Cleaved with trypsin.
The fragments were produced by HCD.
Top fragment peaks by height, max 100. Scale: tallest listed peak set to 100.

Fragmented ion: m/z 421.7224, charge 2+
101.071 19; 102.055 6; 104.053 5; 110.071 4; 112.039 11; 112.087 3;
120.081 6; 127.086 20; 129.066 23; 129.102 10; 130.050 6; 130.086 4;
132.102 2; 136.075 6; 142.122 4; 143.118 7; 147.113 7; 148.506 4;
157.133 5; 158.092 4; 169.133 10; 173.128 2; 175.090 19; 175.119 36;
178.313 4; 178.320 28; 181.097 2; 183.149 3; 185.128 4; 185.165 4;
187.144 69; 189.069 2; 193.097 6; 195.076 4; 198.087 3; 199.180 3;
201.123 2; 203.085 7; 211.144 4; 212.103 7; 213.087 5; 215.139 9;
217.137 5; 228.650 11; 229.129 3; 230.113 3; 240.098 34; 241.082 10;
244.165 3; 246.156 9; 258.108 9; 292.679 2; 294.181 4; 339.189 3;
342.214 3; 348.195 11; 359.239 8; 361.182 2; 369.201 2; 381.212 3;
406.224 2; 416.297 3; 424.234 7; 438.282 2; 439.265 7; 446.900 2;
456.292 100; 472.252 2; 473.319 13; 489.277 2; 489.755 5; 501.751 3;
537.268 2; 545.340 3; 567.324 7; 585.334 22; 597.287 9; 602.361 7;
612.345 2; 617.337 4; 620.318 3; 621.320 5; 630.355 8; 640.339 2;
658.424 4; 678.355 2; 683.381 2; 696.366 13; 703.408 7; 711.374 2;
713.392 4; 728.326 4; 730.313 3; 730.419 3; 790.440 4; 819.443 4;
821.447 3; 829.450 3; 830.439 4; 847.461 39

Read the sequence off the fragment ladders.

From precursor m/z 421.7224 and charge 2+, the neutral mass comes to 841.430 Da.

y series, read from the C-terminus, starting from water plus a proton (19.018):
y1 175.119: +156.101 = R
y2 246.156: +71.037 = A
y3 359.239: +113.083 = L/I
y4 456.292: +97.053 = P
y5 585.334: +129.042 = E
y6 713.392: +128.058 = Q
Intact peptide (MH+) less the final y ion: 129.05 = possibly E

b ladder as read from the N-terminus, with a proton (1.007) as the base:
b1 130.050: +129.043 = possibly E
b2 258.108: +128.058 = Q
b? 597.287: +339.179 = residues not identified by this step
MH+ - H2O - last b ion: 227.14 = a gap that fits A + R, or L/I + N, or Q + V (order open)

Reading, N- to C-terminus: <129.043>QEPLAR (unresolved stretches are given as masses). Read L as L or I.

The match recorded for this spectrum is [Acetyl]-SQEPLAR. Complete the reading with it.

- [Acetyl]-S: calculated 129.043, observed 129.043
Total: 841.429 Da calculated, 841.430 Da from the precursor.

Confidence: 99%
Fragment ions: 175.12 y1, 246.16 y2, 359.24 y3, 456.29 y4, 228.65 y4^2, 585.33 y5, 713.39 y6, 130.05 b1, 258.11 b2, 597.29 b5, 158.09 y1-NH3, 229.13 y2-NH3, 342.21 y3-NH3, 438.28 y4-H2O, 439.27 y4-NH3, 567.32 y5-H2O, 696.37 y6-NH3, 348.20 y6-H2O^2, 240.10 b2-H2O, 241.08 b2-NH3, 102.06 a1, 230.11 a2, 101.07 immonium Q, 112.09 immonium R-NH3